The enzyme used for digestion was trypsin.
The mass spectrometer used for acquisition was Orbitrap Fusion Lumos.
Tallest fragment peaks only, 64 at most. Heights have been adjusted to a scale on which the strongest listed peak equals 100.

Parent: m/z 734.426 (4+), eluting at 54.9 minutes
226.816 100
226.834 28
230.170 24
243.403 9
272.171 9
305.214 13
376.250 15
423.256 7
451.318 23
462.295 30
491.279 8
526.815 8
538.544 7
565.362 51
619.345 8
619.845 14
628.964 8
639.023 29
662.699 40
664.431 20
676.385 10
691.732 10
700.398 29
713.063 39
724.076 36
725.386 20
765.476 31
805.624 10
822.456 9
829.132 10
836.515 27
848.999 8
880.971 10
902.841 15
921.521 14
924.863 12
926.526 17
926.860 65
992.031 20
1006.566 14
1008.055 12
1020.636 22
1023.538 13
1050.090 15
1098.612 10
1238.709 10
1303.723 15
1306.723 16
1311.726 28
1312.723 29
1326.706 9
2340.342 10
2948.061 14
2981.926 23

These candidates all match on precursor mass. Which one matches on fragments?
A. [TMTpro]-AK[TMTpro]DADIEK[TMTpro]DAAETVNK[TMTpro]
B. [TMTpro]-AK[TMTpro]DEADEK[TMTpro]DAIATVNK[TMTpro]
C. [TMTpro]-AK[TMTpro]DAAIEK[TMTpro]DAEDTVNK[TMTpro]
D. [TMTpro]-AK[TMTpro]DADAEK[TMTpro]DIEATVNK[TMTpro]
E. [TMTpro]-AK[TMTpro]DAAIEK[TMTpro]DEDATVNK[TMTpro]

B, sequence [TMTpro]-AK[TMTpro]DEADEK[TMTpro]DAIATVNK[TMTpro].

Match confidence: 99%
Identified fragments: 565.362 (y2); 662.699 (b10^3+); 724.076 (b12^3+); 765.476 (y4); 462.295 (b3^2+); 639.023 (b9^3+); 700.398 (b11^3+); 836.515 (y5); 451.318 (y1); 1020.636 (y7); 664.431 (y3); 376.250 (b1); 1050.090 (b11^2+); 1006.566 (y13^2+); 619.845 (b6^2+); 305.214 (whole tag); 848.999 (y10^2+); 526.815 (b4^2+)